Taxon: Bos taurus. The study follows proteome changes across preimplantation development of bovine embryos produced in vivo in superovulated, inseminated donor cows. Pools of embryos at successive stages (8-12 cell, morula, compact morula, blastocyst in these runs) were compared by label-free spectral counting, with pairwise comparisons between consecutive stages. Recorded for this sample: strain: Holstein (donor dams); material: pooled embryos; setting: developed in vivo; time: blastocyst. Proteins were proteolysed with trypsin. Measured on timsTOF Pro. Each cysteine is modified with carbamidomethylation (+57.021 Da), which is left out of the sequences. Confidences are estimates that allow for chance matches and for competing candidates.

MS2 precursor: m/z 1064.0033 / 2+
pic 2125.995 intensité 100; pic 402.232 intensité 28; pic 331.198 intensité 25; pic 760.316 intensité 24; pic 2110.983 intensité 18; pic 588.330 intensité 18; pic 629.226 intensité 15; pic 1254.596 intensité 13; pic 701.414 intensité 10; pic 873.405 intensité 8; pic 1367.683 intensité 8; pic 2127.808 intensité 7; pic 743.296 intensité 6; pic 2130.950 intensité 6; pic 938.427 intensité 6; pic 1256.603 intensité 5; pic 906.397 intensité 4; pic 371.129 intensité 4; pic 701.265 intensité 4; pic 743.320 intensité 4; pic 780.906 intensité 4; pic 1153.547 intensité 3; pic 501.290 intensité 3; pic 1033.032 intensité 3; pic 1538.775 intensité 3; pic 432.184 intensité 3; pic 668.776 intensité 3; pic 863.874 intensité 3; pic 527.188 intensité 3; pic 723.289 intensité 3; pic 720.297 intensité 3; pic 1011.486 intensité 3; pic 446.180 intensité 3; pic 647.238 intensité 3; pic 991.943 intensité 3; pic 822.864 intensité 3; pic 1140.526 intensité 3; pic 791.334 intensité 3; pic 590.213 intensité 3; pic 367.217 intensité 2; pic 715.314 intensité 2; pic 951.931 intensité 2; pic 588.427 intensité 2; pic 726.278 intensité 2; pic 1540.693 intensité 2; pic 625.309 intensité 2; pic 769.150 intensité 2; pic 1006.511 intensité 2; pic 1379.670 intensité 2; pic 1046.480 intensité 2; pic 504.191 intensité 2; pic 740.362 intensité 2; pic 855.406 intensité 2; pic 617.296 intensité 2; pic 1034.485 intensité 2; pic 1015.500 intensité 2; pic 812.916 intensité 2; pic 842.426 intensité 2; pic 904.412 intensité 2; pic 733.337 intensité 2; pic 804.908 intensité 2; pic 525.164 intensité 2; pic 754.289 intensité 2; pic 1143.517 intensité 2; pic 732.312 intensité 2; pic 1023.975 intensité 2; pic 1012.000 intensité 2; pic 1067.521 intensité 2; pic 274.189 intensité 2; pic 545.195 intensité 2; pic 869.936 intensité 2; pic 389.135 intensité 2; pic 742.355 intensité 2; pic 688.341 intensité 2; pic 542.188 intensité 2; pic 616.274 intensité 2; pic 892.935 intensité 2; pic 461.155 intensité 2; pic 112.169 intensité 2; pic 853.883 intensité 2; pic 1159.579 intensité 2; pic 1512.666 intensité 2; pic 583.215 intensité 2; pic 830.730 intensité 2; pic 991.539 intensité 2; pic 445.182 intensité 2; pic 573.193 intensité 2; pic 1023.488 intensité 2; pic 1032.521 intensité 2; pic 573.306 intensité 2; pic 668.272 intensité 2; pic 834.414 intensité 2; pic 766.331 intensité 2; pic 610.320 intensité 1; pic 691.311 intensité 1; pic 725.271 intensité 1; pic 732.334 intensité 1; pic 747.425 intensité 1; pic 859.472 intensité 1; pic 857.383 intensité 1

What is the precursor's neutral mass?
2125.992 Da, the result of (m/z minus 1.00728) times 2.

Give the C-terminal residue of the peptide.
It is lysine (K).

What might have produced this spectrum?
DSWNSGIITM[Oxidation]M[Oxidation]SALSVAPSK
Reliability: high, 99%

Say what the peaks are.
331.198 -> y3 | 371.129 -> b3-H2O | 389.135 -> b3 | 402.232 -> y4 | 445.182 -> internal WNSG | 573.193 -> b5-NH3 | 588.330 -> y6 | 590.213 -> b5 | 629.226 -> b6-H2O | 647.238 -> b6 | 701.414 -> y7 | 743.296 -> b7-NH3 | 760.316 -> b7 | 812.916 -> y16²⁺ | 855.406 -> b8-H2O | 859.472 -> y9 | 869.936 -> y17²⁺ | 873.405 -> b8 | 1006.511 -> y10 | 1153.547 -> y11 | 1254.596 -> y12 | 1367.683 -> y13

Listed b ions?
b3, b5, b6, b7 and b8.

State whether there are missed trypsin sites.
The peptide contains none.